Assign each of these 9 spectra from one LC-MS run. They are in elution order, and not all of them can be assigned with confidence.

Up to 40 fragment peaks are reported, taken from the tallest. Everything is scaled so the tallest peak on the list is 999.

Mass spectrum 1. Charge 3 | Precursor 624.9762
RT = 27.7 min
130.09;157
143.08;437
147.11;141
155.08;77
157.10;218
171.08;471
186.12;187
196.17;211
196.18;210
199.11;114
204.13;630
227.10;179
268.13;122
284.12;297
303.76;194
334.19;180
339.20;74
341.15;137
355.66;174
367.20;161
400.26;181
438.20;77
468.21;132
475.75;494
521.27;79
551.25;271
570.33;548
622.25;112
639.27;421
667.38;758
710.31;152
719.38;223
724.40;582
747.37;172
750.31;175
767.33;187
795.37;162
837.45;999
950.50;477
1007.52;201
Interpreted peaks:
130.09  y(1)-NH3
143.08  int(P[Oxidation]G-CO)
147.11  y(1)
155.08  int(GP)
157.10  b(2)
171.08  int(P[Oxidation]G)
186.12  y(2)-H2O
199.11  int(P[Oxidation]P[Oxidation]-CO)
204.13  y(2)
227.10  int(P[Oxidation]P[Oxidation])
268.13  int(GPP[Oxidation])
284.12  int(P[Oxidation]GP[Oxidation])
334.19  y(7)++
339.20  a(4)
341.15  int(GP[Oxidation]P[Oxidation]G)
367.20  b(4)
400.26  y(4)
438.20  int(P[Oxidation]GPP[Oxidation]G)
468.21  int(PP[Oxidation]GP[Oxidation]S)
475.75  y(10)++
521.27  int(PP[Oxidation]GPVG)
551.25  int(P[Oxidation]P[Oxidation]GPP[Oxidation]G)
570.33  y(6)
667.38  y(7)
724.40  y(8)
795.37  b(9)
837.45  y(9)
950.50  y(10)
1007.52  y(11)
Top hit: VGPP[Oxidation]GP[Oxidation]SGNAGP[Oxidation]P[Oxidation]GPP[Oxidation]GPVGK
Posterior probability: 35%
Runners-up: VGP[Oxidation]P[Oxidation]GPSGNAGP[Oxidation]P[Oxidation]GPP[Oxidation]GPVGK (confidence 30%)

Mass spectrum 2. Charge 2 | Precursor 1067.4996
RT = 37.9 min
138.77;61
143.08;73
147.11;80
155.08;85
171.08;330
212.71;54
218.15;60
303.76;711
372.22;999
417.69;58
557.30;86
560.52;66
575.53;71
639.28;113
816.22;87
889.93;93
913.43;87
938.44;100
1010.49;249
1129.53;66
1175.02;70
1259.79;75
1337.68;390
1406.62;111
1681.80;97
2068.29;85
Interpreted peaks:
147.11  y(1)
218.15  y(2)
372.22  y(4)
557.30  y(6)
913.43  y(10)
1010.49  y(11)
Top hit: GEP[Oxidation]GPP[Oxidation]GPAGFAGPP[Oxidation]GADGQPGAK
Posterior probability: 30%

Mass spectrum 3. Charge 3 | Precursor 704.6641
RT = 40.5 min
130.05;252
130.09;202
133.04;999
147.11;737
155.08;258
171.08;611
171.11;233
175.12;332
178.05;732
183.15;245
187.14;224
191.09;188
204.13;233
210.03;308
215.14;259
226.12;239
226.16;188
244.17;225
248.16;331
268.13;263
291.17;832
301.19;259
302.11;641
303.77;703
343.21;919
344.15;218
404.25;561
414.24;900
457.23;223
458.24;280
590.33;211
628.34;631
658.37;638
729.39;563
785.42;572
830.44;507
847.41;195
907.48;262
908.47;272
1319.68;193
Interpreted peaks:
175.12  y(1)
343.21  y(3)
458.24  y(4)
628.34  y(6)
729.39  y(7)
830.44  y(8)
Top hit: GDMSSNPSKETFTTGLDAPR picked at isotope +1
Posterior probability: 90%

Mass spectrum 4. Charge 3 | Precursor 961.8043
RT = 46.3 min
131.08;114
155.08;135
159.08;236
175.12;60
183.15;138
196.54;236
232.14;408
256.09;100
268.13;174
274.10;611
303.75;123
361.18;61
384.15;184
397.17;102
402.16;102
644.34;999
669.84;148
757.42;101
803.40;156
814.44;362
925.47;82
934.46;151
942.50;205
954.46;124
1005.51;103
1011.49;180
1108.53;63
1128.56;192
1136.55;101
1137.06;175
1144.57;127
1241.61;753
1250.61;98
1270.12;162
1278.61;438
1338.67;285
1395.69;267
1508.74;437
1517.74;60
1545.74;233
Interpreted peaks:
131.08  a(2)
155.08  int(GP)
159.08  b(2)
175.12  y(1)
232.14  y(2)
256.09  b(3)-H2O
268.13  int(GPP[Oxidation])
274.10  b(3)
361.18  y(3)
384.15  b(5)-H2O
397.17  int(PP[Oxidation]GE)
402.16  b(5)
644.34  y(6)
669.84  y(13)++
757.42  y(7)
803.40  y(16)++
814.44  y(8)
925.47  y(9)-NH3
942.50  y(9)
954.46  b(10)
1011.49  b(11)
1108.53  b(12)
1128.56  y(11)
1136.55  y(23)++
1137.06  y(23)++ isotope
1241.61  y(12)
1250.61  a(14)
1270.12  y(26)++
1278.61  b(14)
1338.67  y(13)
1395.69  y(14)
1508.74  y(15)
1517.74  a(17)
1545.74  b(17)
Top hit: TGDAGPLGERGPP[Oxidation]GPP[Oxidation]GPP[Oxidation]GEQGLP[Oxidation]GLEGR
Posterior probability: 70%

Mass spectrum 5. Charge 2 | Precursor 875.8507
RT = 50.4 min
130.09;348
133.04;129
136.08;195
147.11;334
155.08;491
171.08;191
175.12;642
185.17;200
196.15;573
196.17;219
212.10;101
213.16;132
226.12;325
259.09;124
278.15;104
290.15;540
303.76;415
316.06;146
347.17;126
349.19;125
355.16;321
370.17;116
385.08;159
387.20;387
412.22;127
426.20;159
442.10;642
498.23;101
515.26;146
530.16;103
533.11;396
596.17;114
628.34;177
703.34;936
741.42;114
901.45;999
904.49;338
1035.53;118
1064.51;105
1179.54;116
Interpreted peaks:
130.09  y(1)-NH3
133.04  immonium C(cam)
136.08  immonium Y
147.11  y(1)
212.10  int(GPG)
278.15  y(2)
316.06  b(3)
349.19  y(3)
355.16  int(PQE)
426.20  int(PQEA)
533.11  b(5)
703.34  y(6)
901.45  y(8)
1064.51  y(9)
Top hit: C[Pyro-carbamidomethyl]GDC[Carbamidomethyl]GPGYPTPQEAMK
Posterior probability: 70%

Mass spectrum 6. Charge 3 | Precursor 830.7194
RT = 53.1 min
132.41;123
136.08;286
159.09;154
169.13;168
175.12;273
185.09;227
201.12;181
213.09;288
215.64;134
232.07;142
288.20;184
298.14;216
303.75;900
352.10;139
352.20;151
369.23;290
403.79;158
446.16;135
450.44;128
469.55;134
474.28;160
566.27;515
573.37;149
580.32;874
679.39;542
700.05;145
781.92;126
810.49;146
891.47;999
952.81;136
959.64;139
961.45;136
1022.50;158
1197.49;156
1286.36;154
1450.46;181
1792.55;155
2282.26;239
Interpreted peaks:
175.12  y(1)
352.20  y(3)-NH3
369.23  y(3)
580.32  y(5)
679.39  y(6)
891.47  y(8)
Top hit: GTPSEAESFTTLSC[Carbamidomethyl]EPDVPNPPR picked at isotope +2
Posterior probability: 60%

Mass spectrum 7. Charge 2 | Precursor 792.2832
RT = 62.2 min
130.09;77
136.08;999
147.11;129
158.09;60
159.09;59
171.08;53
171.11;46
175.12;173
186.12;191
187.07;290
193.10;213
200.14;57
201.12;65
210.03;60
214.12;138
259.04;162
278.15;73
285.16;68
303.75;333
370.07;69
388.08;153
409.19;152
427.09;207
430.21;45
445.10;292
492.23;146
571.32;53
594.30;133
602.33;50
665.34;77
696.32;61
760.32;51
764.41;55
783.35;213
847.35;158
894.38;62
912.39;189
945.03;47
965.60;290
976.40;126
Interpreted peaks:
130.09  y(1)-NH3
136.08  immonium Y
147.11  y(1)
187.07  int(EG)
259.04  b(2)
278.15  y(2)
370.07  b(3)-H2O
388.08  b(3)
409.19  y(3)
427.09  b(4)-H2O
445.10  b(4)
492.23  y(4)-CH4SO
696.32  y(6)-CH4SO
760.32  y(6)
783.35  y(7)-CH4SO
847.35  y(7)
912.39  y(8)-CH4SO
976.40  y(8)
Top hit: C[Pyro-carbamidomethyl]DEGYESGFM[Oxidation]MMK
Posterior probability: 70%

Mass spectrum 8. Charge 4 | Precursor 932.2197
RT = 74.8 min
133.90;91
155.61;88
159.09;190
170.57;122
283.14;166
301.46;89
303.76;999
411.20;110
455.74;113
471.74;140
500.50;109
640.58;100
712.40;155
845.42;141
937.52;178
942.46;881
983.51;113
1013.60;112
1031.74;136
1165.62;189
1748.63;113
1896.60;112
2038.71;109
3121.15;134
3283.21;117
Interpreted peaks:
283.14  int(PGQ)
411.20  int(PGQQ)
471.74  y(10)++
712.40  b(7)
845.42  y(9)
937.52  b(9)
942.46  y(10)
1165.62  b(11)
Top hit: MPLGISLPQVELASFGEATPGQQAESAAPPAEGTAGSR picked at isotope +3
Posterior probability: 60%

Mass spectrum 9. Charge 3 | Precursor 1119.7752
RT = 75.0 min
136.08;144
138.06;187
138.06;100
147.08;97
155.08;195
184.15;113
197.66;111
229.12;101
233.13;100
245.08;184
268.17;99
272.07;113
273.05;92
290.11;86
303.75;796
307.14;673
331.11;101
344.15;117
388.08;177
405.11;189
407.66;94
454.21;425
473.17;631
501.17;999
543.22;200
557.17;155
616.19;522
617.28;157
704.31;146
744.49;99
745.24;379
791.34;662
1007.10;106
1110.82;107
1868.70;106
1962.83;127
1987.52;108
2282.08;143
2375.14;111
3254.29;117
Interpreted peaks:
136.08  immonium Y
155.08  int(PG)
229.12  int(DI)
245.08  int(ED)
268.17  int(IPG)
273.05  b(2)
290.11  y(2)-NH3
307.14  y(2)
344.15  y(5)-NH3++
388.08  b(3)
405.11  int(DEC[Carbamidomethyl])
454.21  y(3)
473.17  a(4)
501.17  b(4)
543.22  int(PGIC[Carbamidomethyl]D)
616.19  b(5)
617.28  y(4)
704.31  y(5)
745.24  b(6)
791.34  y(6)
Top hit: C[Pyro-carbamidomethyl]EDIDEC[Carbamidomethyl]STIPGIC[Carbamidomethyl]DGGEC[Carbamidomethyl]TNTVSSYFC[Carbamidomethyl]K
Posterior probability: 40%

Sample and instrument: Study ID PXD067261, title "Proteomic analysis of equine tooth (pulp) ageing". This sample is of Equus caballus origin. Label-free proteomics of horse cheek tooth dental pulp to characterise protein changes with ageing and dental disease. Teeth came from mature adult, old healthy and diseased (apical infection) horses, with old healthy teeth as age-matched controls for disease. Recorded for this sample: material: dental pulp of cheek tooth; extract: guanidine hydrochloride extract. The protein sample was treated with trypsin for digestion. MS used: Q Exactive HF.